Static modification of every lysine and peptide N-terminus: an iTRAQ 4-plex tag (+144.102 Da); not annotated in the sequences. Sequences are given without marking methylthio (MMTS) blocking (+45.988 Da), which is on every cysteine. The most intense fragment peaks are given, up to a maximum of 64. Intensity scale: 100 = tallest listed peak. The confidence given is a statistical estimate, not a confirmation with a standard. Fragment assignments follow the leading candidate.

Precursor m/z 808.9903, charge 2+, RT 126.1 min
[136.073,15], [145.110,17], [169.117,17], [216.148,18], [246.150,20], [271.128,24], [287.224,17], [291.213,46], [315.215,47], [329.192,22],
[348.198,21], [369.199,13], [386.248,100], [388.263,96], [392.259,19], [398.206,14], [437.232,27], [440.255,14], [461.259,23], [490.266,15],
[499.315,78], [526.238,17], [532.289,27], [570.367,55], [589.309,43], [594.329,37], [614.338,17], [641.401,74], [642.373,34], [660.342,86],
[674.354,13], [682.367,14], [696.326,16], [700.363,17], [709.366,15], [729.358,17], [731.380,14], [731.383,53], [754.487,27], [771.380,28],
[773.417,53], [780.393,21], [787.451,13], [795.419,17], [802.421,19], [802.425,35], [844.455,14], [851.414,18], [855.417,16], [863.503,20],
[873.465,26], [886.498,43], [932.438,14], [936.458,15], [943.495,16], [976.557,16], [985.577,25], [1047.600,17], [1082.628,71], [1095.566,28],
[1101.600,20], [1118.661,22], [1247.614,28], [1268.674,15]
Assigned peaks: {"imm(Y)": 136.073, "b1": 216.148, "y1": 291.213, "b2": 315.215, "b3": 386.248, "y2": 388.263, "b5": 570.367, "b6": 641.401, "b7": 754.487, "y6": 863.503, "y9": 1118.661}
Candidate: AVAIAALYALQPK
Probability: 0.99
Chemical formula: C71[13C]6H129N17[15N]2O18 | Theoretical neutral mass: 1615.9905 Da | Precursor error: -15.1 ppm | Bonds covered: 9 of 12 | From protein: ADP-ribosylglycohydrolase family protein (DN052_12335, A0A2W1KLV4) | Protein positions: 141-153

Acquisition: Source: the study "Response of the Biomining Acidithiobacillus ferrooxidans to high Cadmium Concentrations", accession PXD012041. Organism: Acidithiobacillus ferrooxidans ATCC 53993. Experimental condition: strain: ATCC 53993; material: cells; itraq mix: control (114), adapted to 100 mM CdSO4 (115), 60 min shock in 75 mM CdSO4 (116). Peptides were produced with trypsin as the protease. MS used: TripleTOF 5600.